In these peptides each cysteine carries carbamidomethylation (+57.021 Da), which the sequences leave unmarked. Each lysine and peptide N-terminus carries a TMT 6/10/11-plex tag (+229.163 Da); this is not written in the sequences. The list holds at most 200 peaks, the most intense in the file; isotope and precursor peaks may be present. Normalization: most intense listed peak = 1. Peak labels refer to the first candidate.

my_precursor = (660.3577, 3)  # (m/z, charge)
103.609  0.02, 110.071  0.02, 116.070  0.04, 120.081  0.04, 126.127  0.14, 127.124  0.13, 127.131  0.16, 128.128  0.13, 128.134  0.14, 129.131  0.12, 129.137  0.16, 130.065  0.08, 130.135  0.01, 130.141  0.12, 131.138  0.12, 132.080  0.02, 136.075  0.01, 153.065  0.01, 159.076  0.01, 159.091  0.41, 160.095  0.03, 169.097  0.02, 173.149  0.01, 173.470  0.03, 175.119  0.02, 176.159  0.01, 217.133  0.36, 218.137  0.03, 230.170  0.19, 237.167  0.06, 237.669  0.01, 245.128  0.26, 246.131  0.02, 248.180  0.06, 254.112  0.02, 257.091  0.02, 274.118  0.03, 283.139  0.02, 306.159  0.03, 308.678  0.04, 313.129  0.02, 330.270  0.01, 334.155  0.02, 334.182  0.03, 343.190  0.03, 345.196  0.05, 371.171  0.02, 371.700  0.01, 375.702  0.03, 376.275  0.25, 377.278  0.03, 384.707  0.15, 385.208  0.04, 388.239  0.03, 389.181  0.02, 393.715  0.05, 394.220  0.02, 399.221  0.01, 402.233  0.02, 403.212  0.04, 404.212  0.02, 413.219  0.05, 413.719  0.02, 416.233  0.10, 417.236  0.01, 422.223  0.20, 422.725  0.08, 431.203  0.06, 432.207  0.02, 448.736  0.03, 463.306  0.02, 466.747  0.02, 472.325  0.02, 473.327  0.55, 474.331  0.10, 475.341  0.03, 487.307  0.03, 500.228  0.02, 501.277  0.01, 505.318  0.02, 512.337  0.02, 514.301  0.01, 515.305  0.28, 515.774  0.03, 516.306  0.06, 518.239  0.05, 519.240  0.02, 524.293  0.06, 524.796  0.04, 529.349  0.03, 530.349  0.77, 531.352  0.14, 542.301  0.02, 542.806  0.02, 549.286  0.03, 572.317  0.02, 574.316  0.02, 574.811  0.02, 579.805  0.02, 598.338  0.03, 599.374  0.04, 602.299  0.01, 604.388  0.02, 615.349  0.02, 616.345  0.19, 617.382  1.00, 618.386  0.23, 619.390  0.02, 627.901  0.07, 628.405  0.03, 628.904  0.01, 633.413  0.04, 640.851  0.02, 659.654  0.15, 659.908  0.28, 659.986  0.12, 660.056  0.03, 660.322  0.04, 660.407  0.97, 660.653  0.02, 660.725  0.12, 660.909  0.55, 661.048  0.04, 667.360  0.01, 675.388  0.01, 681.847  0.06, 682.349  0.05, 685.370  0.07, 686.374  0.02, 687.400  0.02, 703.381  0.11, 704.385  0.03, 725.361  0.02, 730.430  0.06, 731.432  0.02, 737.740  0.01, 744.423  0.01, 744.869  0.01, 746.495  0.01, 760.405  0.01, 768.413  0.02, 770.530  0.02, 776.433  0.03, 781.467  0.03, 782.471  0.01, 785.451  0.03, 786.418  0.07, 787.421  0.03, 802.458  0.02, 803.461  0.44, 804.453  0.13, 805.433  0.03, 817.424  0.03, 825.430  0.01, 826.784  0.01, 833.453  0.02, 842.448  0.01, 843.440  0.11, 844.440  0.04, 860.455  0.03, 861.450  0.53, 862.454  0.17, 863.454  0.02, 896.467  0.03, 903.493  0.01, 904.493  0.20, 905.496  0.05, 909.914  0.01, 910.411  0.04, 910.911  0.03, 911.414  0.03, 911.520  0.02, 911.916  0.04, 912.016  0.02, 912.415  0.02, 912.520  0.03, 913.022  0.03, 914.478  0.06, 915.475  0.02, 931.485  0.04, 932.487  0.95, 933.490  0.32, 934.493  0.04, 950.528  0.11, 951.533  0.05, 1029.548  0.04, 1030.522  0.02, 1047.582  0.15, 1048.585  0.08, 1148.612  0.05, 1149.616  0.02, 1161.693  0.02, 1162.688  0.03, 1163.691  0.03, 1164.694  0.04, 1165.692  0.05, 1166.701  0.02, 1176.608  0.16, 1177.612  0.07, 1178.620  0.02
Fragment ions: y1 +K = 376.275 | y2 +P = 473.327 | y2^2 = 237.167 | y3 +G = 530.349 | y4 +S = 617.382 | y5 +W = 803.461 | y5^2 = 402.233 | y6 +F = 950.528 | y7 +P = 1047.582 | y7^2 = 524.293 | b1 +D = 345.196 | b2 +A = 416.233 | b3 +V = 515.305 | b4 +T = 616.345 | b5 +S = 703.381 | b7 +TG = 861.450 | b8 +A = 932.487 | b9 +P = 1029.548 | b10 +F = 1176.608 | y3-18 = 512.337 | y4-18 = 599.374 | y5-18 = 785.451 | y9-17^2 = 579.805 | b4-18 = 598.338 | b5-18 = 685.370 | b6-18 = 786.418 | b7-18 = 843.440 | b8-18 = 914.478 | a2 = 388.239 | a3 = 487.307 | a5 = 675.388 | a7 = 833.453 | a8 = 904.493 | a10 = 1148.612 | int(TG) = 159.076 | int(AP) = 169.097 | int(PF-28) = 217.133 | int(PF) = 245.128 | int(WS) = 274.118 | int(FW-28) = 306.159 | int(FW) = 334.155 | int(PFWS) = 518.239 | imm. F = 120.081 | imm. W = 159.091 | intact tag = 230.170 | reporter ion = 126.127 | reporter ion = 127.124 | reporter ion = 127.131 | reporter ion = 128.128 | reporter ion = 128.134 | reporter ion = 129.131 | reporter ion = 129.137 | reporter ion = 130.135 | reporter ion = 130.141 | reporter ion = 131.138 | imm. W M+1 = 160.095 | int(PF-28) M+1 = 218.137 | y2^2 M+1 = 237.669 | int(PF) M+1 = 246.131 | y1 M+1 = 377.278 | b2 M+1 = 417.236 | y2 M+1 = 474.331 | b3 M+1 = 516.306 | int(PFWS) M+1 = 519.240 | y7^2 M+1 = 524.796 | y3 M+1 = 531.352 | y4 M+1 = 618.386 | y4 M+2 = 619.390 | b5-18 M+1 = 686.374 | b5 M+1 = 704.385 | b6-18 M+1 = 787.421 | b7-18 M+1 = 844.440 | b7 M+1 = 862.454 | b7 M+2 = 863.454 | a8 M+1 = 905.496 | b8-18 M+1 = 915.475 | b8 M+1 = 933.490 | b8 M+2 = 934.493 | y6 M+1 = 951.533 | y7 M+1 = 1048.585 | a10 M+1 = 1149.616 | b10 M+1 = 1177.612 | b10 M+2 = 1178.620
Peptide call: DAVTSTGAPFWSGPK
Assignment confidence: 0.99
Next best: none close
Elemental formula: C85[13C]8H141N19[15N]2O26
Monoisotopic mass: 1978.0566 Da
Mass error: -2.7 ppm
From protein: peptidylprolyl isomerase (CTHT_0030680, G0S447)
Residues: 853-867
Neutral mass: 1978.051 Da
Residues the ladder does not order: T6-G7

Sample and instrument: Organism of origin: Thermochaetoides thermophila. The sample: strain: CGMCC 3.17990; material: mycelium; medium: CCM medium; time: 3 days growth; temperature: 30, 50 and 55 °C mixed in one TMT set; fraction: 12. The peptides come from proteins digested with trypsin. Run on Q Exactive Plus, fragmented with HCD.